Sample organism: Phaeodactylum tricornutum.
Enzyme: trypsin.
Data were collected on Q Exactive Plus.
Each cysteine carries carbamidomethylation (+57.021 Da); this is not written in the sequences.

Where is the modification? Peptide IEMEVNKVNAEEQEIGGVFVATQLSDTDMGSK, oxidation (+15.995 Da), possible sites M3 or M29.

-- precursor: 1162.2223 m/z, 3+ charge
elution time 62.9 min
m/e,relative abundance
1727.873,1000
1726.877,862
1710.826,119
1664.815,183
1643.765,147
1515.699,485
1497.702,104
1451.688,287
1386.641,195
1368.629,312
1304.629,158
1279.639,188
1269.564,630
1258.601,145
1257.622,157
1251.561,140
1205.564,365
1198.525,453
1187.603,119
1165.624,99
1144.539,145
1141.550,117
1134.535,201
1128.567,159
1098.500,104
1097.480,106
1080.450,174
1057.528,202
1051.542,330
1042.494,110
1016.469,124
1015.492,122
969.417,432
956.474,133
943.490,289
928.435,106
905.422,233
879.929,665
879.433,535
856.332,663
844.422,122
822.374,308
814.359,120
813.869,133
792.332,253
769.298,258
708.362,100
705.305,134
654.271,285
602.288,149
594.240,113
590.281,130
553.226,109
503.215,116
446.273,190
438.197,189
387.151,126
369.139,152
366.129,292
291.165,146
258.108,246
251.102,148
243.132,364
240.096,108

Take y8 at 856.332, y12 at 1269.564 and y14 at 1515.699: this evidence fits M29 and not M3. The answer is M29, corresponding to IEMEVNKVNAEEQEIGGVFVATQLSDTDM(+15.99)GSK.

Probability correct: 99%
Peak annotations: 240.096 int EQ-H2O, 243.132 b2, 258.108 int EQ, 291.165 y3, 369.139 int EEQ-H2O, 387.151 int EEQ, 438.197 y4, 503.215 b4, 553.226 y5, 602.288 b5, 654.271 y6, 705.305 y7-CH4SO, 769.298 y7, 792.332 y8-CH4SO, 813.869 b14-NH3++, 822.374 b14++, 844.422 b7, 856.332 y8, 905.422 y9-CH4SO, 943.490 b8, 969.417 y9, 1057.528 b9, 1080.450 y10-NH3, 1097.480 y10, 1128.567 b10, 1198.525 y11, 1205.564 y23-H2O++, 1251.561 y12-H2O, 1257.622 b11, 1258.601 b23++, 1269.564 y12, 1304.629 y13-CH4SO, 1368.629 y13, 1386.641 b12, 1451.688 y14-CH4SO, 1497.702 b13-NH3, 1515.699 y14, 1643.765 b14, 1664.815 y17-CH4SO